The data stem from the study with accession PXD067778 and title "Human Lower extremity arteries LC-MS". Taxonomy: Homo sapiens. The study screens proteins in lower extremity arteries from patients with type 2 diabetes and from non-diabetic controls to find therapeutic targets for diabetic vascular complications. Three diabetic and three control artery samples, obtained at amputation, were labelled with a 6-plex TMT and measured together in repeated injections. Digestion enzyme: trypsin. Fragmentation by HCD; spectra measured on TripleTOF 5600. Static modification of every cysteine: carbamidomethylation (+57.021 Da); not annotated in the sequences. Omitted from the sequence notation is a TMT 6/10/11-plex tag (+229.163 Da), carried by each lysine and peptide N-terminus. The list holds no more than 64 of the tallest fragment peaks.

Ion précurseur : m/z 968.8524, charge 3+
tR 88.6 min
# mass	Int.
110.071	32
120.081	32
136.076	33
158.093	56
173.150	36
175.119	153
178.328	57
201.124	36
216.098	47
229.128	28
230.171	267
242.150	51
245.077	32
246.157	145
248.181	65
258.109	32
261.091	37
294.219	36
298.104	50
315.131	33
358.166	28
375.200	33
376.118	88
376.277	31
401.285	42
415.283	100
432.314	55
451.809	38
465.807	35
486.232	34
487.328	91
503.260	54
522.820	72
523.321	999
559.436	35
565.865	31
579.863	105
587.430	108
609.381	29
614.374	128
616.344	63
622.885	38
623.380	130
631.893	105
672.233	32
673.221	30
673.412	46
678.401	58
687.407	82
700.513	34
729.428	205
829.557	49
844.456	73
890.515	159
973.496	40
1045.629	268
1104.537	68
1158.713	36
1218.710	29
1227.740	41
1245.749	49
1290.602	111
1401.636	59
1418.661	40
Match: KLETDISQIQGEMEDIIQEAR
Conf.: confident
Close rivals: none
Chemical formula: C118[13C]8H212N30[15N]2O43S
Calculated mass: 2903.5316 Da
Mass error: +1.3 ppm
Matched intensity: 78%
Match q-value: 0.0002
Observed mass: 2903.535 Da
Order not fixed by the main ion series: G11-E12
Assignments:
* 175.119 = y1 +R
* 246.157 = y2 +A
* 375.200 = y3 +E
* 503.260 = y4 +Q
* 616.344 = y5 +I
* 729.428 = y6 +I
* 844.456 = y7 +D
* 973.496 = y8 +E
* 1104.537 = y9 +M
* 1290.602 = y11 +GE
* 1418.661 = y12 +Q
* 587.430 = b1 +K
* 294.219 = b1²⁺
* 700.513 = b2 +L
* 829.557 = b3 +E
* 415.283 = b3²⁺
* 465.807 = b4²⁺ +T
* 1045.629 = b5 +D
* 523.321 = b5²⁺
* 1158.713 = b6 +I
* 579.863 = b6²⁺
* 1245.749 = b7 +S
* 623.380 = b7²⁺
* 687.407 = b8²⁺ +Q
* 158.093 = y1-NH3
* 229.128 = y2-NH3
* 486.232 = y4-NH3
* 1401.636 = y12-NH3
* 1227.740 = b7-H2O
* 614.374 = b7-H2O²⁺
* 678.401 = b8-H2O²⁺
* 559.436 = a1
* 201.124 = int(IS)
* 216.098 = int(SQ)
* 242.150 = int(QI)
* 245.077 = int(ED)
* 258.109 = int(QE)
* 261.091 = int(EM)
* 315.131 = int(QGE)
* 376.118 = int(MED)
* 230.171 = whole tag